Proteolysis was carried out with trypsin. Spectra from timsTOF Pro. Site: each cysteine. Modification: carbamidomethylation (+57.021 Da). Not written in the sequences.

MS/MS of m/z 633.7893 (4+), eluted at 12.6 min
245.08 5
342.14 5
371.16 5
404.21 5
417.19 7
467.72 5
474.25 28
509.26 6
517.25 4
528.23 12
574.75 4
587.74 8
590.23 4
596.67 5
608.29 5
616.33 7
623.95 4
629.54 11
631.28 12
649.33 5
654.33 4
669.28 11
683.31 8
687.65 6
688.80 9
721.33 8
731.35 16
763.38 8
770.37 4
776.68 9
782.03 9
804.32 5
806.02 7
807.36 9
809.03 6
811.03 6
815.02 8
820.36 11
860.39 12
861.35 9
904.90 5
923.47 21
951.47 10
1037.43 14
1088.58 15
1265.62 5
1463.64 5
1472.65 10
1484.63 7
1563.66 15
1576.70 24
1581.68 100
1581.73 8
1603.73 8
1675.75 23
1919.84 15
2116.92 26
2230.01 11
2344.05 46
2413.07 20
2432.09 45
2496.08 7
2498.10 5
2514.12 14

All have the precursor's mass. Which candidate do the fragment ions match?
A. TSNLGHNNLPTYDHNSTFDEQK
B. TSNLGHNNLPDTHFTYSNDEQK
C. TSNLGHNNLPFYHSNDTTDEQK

Option C.

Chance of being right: 0.99
What each peak is:
| m/z | ion |
|---|---|
| 245.08 | DE internal |
| 404.21 | y_3 |
| 467.72 | b_9-NH3^2 |
| 587.74 | y_10^2 |
| 629.54 | parent-NH3^4 |
| 669.28 | y_11^2 |
| 721.33 | y_6 |
| 782.03 | y_20^3 |
| 811.03 | y_21^3 |
| 820.36 | b_8-H2O |
| 904.90 | y_15^2 |
| 923.47 | a_9 |
| 951.47 | b_9 |
| 1037.43 | y_9 |
| 1484.63 | y_12 |
| 1563.66 | y_13-H2O |
| 1581.68 | y_13 |
| 2116.92 | y_18 |
| 2230.01 | y_19 |
| 2344.05 | y_20 |
| 2413.07 | y_21-H2O |